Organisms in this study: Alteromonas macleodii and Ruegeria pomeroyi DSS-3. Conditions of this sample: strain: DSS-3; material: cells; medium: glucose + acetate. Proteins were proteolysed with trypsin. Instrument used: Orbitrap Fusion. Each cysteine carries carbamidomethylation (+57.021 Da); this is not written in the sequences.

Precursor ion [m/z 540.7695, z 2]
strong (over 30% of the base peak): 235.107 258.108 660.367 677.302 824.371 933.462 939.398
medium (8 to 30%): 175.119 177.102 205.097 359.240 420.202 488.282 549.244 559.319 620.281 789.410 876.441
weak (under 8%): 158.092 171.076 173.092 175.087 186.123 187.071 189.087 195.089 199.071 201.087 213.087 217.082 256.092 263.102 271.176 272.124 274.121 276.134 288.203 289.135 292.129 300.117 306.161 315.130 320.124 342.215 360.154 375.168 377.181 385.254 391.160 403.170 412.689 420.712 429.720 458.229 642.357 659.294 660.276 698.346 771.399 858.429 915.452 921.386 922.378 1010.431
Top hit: FGSETAEAIR
Chance of being right: 0.99
Mods: none; Backbone bonds with an ion: 9 of 9; Neutral mass: 1079.524 Da; Order not shown by the fragments: none
Assignments:
158.092,y1-NH3
173.092,internal-TA
175.119,y1
177.102,a2
189.087,internal-SE-CO
199.071,internal-SE-H2O
201.087,internal-AE
205.097,b2
217.082,internal-SE
271.176,y2-NH3
272.124,internal-AEA
274.121,b3-H2O
288.203,y2
292.129,b3
342.215,y3-NH3
359.240,y3
429.720,y8-H2O^2
458.229,y9-H2O^2
488.282,y4
559.319,y5
642.357,y6-H2O
660.367,y6
771.399,y7-H2O
789.410,y7
858.429,y8-H2O
876.441,y8
915.452,y9-H2O
933.462,y9
Likely interfering peptide: AADFGAENMR, charge 2, m/z 541.24; its peaks: b3 258.108, y2 306.161, y3 420.202, y4 549.244, y5 620.281, y6 677.302, y7 824.371, y8 939.398, y9 1010.431